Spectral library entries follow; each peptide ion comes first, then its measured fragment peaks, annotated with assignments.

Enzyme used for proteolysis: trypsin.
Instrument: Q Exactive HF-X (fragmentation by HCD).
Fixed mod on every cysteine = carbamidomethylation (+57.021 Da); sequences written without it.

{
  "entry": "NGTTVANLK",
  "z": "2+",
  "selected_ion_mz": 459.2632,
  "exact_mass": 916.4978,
  "Mz": [127.052, 129.104, 130.088, 144.079, 147.115, 172.074, 185.168, 222.128, 240.138, 255.113, 256.095, 260.201, 273.123, 279.149, 294.185, 300.943, 323.171, 339.134, 341.186, 374.244, 393.237, 432.739, 433.233, 441.253, 441.746, 445.283, 450.256, 480.254, 544.353, 577.306, 645.402, 646.415, 678.356, 703.346, 704.350, 743.378, 746.447, 795.448, 803.474, 813.455],
  "intensity": [15, 98, 21, 25, 39, 35, 37, 17, 53, 17, 13, 16, 19, 18, 30, 14, 14, 25, 32, 24, 18, 17, 13, 24, 17, 98, 26, 15, 71, 80, 100, 19, 26, 19, 54, 18, 30, 15, 24, 38],
  "label": ["", "y_1-H2O", "y_1-NH3", "a_2", "y_1", "b_2", "", "", "", "b_3-H2O", "b_3-NH3", "y_2", "b_3", "", "", "", "", "", "", "y_3", "y_8-H2O++", "", "", "", "", "y_4", "p-H2O++", "", "y_5", "", "y_6", "", "", "", "", "", "y_7", "", "y_8", ""]
}
Confidence: near certain

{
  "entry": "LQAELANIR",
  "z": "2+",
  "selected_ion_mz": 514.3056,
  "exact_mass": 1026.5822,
  "Mz": [129.104, 131.120, 141.104, 147.114, 157.099, 157.135, 169.099, 173.131, 175.121, 185.167, 200.106, 208.100, 214.158, 216.806, 225.126, 242.153, 288.205, 300.937, 312.122, 313.191, 314.178, 385.220, 402.251, 421.740, 425.209, 448.757, 465.745, 473.289, 571.791, 586.375, 642.810, 671.850, 674.383, 697.403, 715.419, 745.413, 786.457, 842.474, 897.493, 914.509],
  "intensity": [12, 33, 2, 3, 3, 3, 3, 4, 5, 2, 2, 7, 3, 2, 15, 36, 3, 3, 2, 7, 2, 3, 6, 7, 2, 16, 3, 18, 4, 21, 2, 2, 3, 2, 23, 3, 100, 2, 14, 5],
  "label": ["", "", "", "", "", "", "", "", "y_1", "", "internal-QA", "", "a_2", "", "b_2-NH3", "b_2", "y_2", "", "", "b_3", "internal-AEL", "", "y_3", "", "b_4-NH3", "y_8-H2O++", "", "y_4", "", "y_5", "", "", "", "y_6-H2O", "y_6", "", "y_7", "", "y_8-NH3", "y_8"]
}
Confidence: near certain